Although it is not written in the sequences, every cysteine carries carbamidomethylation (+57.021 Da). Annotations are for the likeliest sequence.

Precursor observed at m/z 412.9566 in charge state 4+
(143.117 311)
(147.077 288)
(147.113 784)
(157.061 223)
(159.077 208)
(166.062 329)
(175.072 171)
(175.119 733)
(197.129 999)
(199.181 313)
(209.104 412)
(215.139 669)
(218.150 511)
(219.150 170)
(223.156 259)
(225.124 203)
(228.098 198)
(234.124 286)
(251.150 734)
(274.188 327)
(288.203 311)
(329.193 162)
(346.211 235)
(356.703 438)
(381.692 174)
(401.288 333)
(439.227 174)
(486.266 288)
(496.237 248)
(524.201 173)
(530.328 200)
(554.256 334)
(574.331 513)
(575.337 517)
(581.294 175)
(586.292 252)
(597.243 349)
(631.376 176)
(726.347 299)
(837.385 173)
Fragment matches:
147.113,y1+ +K
218.150,y2+ +A
346.211,y4+ +GA
726.347,y8+
496.237,y10++ +HQ
581.294,y12++ +VA
837.385,y9-NH3+
225.124,b2-H2O+
215.139,a2+
Top candidate: ELSSAVAHQGEGHGAAK (90%)
Modifications: none
Elemental formula: C68H109N23O25
Theoretical neutral mass: 1647.7965 Da
Bond coverage: 6 of 16
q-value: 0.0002
Order not fixed by the main ion series: E1-A5, V6-A7, H8-Q9, G10-H13, G14-A15

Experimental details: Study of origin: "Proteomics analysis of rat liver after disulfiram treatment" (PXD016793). Source organism: Rattus norvegicus. The sample: strain: Sprague-Dawley; material: liver; treatment: none (standard diet alone); dose: 0 mg/kg body weight; medium: standard diet; time: 12 weeks. Protein cleavage by trypsin. Mass spectrometer: Q Exactive. Fragmentation method: HCD.